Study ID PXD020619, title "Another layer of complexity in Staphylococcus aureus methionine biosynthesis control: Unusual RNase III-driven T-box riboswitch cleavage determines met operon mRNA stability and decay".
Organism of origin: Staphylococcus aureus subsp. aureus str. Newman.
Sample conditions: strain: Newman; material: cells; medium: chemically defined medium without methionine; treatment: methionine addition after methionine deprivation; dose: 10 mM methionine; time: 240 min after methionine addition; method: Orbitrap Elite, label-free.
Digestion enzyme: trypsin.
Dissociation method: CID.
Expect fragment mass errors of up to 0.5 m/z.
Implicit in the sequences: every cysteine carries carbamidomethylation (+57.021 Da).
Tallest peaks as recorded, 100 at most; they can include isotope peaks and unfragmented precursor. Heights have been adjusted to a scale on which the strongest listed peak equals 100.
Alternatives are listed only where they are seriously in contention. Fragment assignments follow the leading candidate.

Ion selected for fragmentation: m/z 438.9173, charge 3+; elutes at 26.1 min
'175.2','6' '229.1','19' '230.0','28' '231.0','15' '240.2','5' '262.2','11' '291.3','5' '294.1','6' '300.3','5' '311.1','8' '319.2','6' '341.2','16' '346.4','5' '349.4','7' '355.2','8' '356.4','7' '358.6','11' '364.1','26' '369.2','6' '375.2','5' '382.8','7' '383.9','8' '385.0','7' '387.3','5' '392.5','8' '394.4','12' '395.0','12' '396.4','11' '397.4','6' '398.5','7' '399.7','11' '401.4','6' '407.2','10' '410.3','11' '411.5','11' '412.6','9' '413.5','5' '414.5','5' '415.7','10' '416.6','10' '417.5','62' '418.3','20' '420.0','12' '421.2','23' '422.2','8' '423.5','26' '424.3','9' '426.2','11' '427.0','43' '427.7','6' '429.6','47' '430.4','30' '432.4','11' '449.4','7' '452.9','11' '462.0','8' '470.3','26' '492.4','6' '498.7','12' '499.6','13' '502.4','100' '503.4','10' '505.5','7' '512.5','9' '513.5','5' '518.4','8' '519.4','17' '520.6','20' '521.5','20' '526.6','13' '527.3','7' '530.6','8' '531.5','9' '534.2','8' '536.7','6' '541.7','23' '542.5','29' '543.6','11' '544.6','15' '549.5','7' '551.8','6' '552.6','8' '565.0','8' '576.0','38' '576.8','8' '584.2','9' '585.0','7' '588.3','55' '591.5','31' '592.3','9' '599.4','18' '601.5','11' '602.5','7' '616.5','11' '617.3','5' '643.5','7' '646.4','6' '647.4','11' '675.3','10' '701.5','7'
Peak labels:
m/z 319.2: y3
m/z 341.2: b3
m/z 418.3: y4
m/z 423.5: y8^2
m/z 470.3: b4
m/z 576.0: b11-18^2
m/z 588.3: y6
m/z 599.4: b5
Assignment: RIAEEQGLVTAK [high, 99%]
Calculated mass: 1313.7303 Da
Mass error: -0.2 ppm
Matched intensity: 15%
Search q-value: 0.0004
From protein: tRNA-specific 2-thiouridylase MnmA (mnmA, A6QHG3)
Species: Staphylococcus aureus
Precursor neutral mass: 1313.730 Da
Residues whose order the peaks leave open: R1-A3, G7-L8, T10-K12